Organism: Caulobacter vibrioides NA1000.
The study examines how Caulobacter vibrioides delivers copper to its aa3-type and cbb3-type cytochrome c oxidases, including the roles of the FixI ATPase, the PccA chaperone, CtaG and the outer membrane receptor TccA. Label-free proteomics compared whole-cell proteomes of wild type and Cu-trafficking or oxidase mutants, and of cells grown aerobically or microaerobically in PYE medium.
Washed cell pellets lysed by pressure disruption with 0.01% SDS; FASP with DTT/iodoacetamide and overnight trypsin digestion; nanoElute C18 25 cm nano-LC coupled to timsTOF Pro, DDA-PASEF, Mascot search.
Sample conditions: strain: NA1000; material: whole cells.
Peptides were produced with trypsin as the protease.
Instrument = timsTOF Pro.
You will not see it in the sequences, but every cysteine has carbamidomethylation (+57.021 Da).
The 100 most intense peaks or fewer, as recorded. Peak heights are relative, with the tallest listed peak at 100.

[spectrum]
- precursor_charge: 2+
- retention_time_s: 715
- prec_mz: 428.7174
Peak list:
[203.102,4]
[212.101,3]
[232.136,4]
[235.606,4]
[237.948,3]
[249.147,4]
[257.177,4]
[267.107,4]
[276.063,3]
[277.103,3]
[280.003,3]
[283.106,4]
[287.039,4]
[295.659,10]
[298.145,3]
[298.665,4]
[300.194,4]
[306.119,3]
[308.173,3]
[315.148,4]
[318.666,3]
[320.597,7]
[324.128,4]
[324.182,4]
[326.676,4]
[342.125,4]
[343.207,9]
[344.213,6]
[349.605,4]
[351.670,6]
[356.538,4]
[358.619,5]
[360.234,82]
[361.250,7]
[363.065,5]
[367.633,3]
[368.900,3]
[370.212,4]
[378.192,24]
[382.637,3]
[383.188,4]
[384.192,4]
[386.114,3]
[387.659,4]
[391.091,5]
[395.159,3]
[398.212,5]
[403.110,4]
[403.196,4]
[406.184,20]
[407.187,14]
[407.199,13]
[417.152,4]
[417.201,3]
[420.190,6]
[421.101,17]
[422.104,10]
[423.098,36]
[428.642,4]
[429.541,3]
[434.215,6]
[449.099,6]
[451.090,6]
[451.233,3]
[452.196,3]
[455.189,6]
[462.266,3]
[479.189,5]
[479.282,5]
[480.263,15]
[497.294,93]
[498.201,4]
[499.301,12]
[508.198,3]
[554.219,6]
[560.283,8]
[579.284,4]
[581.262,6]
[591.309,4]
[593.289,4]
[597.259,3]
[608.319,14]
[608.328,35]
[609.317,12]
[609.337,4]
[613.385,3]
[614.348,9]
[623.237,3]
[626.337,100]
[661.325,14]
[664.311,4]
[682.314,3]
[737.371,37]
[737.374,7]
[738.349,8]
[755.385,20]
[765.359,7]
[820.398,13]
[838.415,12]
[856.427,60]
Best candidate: TEEHGKR
How sure: 99%
Precursor error: +0.4 ppm
Protein match: Low-affinity zinc transport protein (CCNA_00323, A0A0H3C3B1)
Location: 33-39
Protein's organism: Caulobacter vibrioides
Precursor neutral mass: 855.420 Da
Peak identities: 203.10 (a2) | 249.15 (y4(2+)) | 267.11 (internal-EH) | 306.12 (internal-EHG-H2O) | 324.13 (internal-EHG) | 342.13 (b3-H2O) | 343.21 (y3-NH3) | 360.23 (y3) | 378.19 (y6(2+)) | 479.19 (b4-H2O) | 479.28 (y4-H2O) | 480.26 (y4-NH3) | 497.29 (y4) | 554.22 (b5) | 608.33 (y5-H2O) | 609.34 (y5-H2O M+1) | 626.34 (y5) | 664.31 (b6-H2O) | 682.31 (b6) | 737.37 (y6-H2O) | 738.35 (y6-NH3) | 755.39 (y6) | 856.43 (parent)